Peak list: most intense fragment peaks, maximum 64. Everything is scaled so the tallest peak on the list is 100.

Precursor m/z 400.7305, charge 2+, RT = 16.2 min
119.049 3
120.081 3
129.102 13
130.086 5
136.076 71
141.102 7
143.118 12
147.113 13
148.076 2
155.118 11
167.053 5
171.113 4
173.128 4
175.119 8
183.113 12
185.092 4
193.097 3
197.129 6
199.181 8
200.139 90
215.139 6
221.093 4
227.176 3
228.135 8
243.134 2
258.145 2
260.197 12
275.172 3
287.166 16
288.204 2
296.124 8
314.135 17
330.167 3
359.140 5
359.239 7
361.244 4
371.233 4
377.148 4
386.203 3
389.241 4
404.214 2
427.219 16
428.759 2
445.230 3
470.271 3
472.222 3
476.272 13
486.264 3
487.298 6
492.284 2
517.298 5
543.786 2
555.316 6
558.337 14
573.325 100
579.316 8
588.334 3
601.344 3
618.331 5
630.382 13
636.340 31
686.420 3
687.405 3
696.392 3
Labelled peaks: 147.113 y1, 260.197 y2, 389.241 y3, 476.272 y4, 573.325 y5, 287.166 y5^2+, 228.135 b2, 129.102 y1-H2O, 130.086 y1-NH3, 371.233 y3-H2O, 555.316 y5-H2O, 636.340 b6-H2O, 200.139 a2, 185.092 internal-PS, 215.139 internal-EL-CO, 243.134 internal-EL, 296.124 internal-PSE-H2O, 314.135 internal-PSE, 330.167 internal-SEL, 427.219 internal-IPSE
Sequence: NIPSELK - confident, 99%
Neutral mass: 799.446 Da
Residues the ladder does not order: N1-I2

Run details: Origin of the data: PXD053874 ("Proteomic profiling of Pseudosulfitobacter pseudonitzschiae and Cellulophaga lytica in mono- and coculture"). Species listed for the study: Cellulophaga lytica and Pseudosulfitobacter pseudonitzschiae. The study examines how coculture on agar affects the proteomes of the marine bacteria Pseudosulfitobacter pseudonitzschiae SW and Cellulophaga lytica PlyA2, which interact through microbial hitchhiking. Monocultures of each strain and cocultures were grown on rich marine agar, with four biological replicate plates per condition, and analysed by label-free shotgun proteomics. Cleaved with trypsin. Acquisition details: instrument Orbitrap Exploris 480, fragmentation HCD.